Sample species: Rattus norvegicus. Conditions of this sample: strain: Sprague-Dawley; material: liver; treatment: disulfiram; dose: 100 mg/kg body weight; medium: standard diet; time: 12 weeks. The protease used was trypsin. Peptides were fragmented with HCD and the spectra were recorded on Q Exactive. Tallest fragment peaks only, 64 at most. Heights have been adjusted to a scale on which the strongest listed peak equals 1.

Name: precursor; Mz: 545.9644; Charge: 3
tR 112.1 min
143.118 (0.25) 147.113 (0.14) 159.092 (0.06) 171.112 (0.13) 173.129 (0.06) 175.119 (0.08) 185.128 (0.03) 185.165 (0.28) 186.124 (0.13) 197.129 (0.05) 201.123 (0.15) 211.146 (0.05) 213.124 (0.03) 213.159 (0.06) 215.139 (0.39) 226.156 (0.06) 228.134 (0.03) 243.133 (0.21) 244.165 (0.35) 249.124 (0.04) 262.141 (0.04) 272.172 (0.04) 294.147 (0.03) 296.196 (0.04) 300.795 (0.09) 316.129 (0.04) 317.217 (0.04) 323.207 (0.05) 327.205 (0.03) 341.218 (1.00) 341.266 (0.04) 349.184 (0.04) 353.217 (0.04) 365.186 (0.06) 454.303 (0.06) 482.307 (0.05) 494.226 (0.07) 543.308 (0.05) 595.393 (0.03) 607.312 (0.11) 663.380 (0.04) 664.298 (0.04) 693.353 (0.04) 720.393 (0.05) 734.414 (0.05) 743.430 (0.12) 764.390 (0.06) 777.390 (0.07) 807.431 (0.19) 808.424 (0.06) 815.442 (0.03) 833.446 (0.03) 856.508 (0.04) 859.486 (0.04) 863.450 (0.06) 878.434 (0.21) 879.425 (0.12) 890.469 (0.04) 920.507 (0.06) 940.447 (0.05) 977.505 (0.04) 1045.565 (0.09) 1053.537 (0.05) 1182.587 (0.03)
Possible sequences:
1. LEYGKWELYIPPK | 99%
Mods: none; Molecular formula: C81H118N16O20; Monoisotopic mass: 1634.8708 Da; Explained intensity: 48%; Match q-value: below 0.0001; From protein: 1,4-alpha-glucan branching enzyme (Gbe1, A0A0G2JTB2); Location: 117-129; Organism: Rattus norvegicus; Observed mass: 1634.871 Da
Interpreted peaks:
mz,ion
147.11,y1
244.17,y2
341.22,y3
171.11,y3^2+
454.30,y4
859.49,y7
1045.57,y8
243.13,b2
777.39,b6
1182.59,b9
226.16,y2-H2O
323.21,y3-H2O
215.14,a2
186.12,GK internal
211.15,IP internal
316.13,WE internal
349.18,YGK internal
159.09,imm. W